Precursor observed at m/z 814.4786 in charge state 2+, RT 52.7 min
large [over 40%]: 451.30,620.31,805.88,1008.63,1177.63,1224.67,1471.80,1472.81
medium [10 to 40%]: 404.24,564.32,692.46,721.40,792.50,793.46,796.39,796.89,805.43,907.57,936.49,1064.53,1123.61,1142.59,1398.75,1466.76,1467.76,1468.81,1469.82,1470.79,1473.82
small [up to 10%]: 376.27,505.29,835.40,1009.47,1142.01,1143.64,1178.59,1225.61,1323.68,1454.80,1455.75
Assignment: [+304.2071]-VTDTNTQIK[+304.2071] 99%
Modified residues: a TMTpro tag on the N-terminus and a TMTpro tag on K9
Mass error: -0.7 ppm
Share of listed intensity explained: 57%
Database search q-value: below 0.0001
Source protein: Putative secreted protease (KY5_3060c, A0A291Q939)
Position in protein: 775-783
Measured neutral mass: 1626.943 Da
Order not shown by the fragments: none
Labelled peaks:
451.30,y1
564.32,y2
692.46,y3
793.46,y4
907.57,y5
1008.63,y6
1123.61,y7
1224.67,y8
404.24,b1
505.29,b2
620.31,b3
721.40,b4
835.40,b5
936.49,b6
1064.53,b7
1177.63,b8
376.27,a1
805.88,p-H2O++
1009.47,y6 isotope
1178.59,b8 isotope
1225.61,y8 isotope

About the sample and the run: The sample comes from Streptomyces formicae. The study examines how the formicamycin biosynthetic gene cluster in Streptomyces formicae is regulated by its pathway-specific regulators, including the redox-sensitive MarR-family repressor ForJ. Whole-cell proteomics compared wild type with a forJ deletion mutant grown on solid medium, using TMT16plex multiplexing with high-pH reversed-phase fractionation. Recorded for this sample: material: whole-cell biomass; medium: SFM agar; time: 5 days growth. Cleavage enzyme: trypsin. The instrument in this experiment was Orbitrap Eclipse; ions were fragmented by CID. MS2 resolution: low (0.5 m/z tolerance).